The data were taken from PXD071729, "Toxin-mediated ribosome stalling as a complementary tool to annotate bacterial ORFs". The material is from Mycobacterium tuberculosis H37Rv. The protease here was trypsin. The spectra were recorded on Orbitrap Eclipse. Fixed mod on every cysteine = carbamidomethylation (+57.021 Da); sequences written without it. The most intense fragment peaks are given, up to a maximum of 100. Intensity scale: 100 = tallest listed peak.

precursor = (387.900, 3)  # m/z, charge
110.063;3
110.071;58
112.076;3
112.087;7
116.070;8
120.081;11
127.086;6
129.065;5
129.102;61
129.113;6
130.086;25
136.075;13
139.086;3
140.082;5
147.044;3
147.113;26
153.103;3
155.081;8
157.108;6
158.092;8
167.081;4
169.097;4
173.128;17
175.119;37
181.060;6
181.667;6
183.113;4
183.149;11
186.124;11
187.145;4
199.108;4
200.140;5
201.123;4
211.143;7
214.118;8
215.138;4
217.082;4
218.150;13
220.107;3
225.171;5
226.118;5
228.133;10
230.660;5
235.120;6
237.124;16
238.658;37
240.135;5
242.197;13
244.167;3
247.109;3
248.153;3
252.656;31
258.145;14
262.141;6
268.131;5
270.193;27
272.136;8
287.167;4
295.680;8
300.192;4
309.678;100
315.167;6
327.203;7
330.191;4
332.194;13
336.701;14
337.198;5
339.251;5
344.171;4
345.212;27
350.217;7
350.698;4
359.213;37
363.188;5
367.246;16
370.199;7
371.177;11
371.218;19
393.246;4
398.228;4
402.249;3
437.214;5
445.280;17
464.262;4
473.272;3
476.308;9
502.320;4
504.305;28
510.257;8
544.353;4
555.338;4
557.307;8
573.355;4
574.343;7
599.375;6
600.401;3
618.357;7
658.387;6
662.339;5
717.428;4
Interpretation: RIPHNVLNAK
How sure: 0.99
Modified residues: none
Elemental formula: C51H88N18O13
Calculated monoisotopic mass: 1160.6778 Da
Explained intensity: 59%
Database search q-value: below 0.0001
From protein: Protein translocase subunit SecA 1 (secA1, P9WGP5)
Taxon: Mycobacterium tuberculosis
Observed mass: 1160.678 Da
Stretches of unproven order: R1-I2
Labelled peaks: 147.113: y1+; 218.150: y2+; 332.194: y3+; 445.280: y4+; 544.353: y5+; 658.387: y6+; 398.228: y7++; 270.193: b2+; 367.246: b3+; 504.305: b4+; 252.656: b4++; 309.678: b5++; 359.213: b6++; 129.102: y1-H2O+; 130.086: y1-NH3+; 200.140: y2-H2O+; 201.123: y2-NH3+; 315.167: y3-NH3+; 127.086: b2-NH3++; 350.217: b3-NH3+; 175.119: b3-H2O++; 350.698: b6-NH3++; 464.262: b8-NH3++; 129.113: a1+; 242.197: a2+; 339.251: a3+; 476.308: a4+; 183.149: IP-CO internal; 186.124: NV-CO internal; 211.143: IP internal; 214.118: NV internal; 228.133: LN internal; 235.120: PH internal; 327.203: NVL internal; 110.071: Imm-H; 112.087: Imm-R-NH3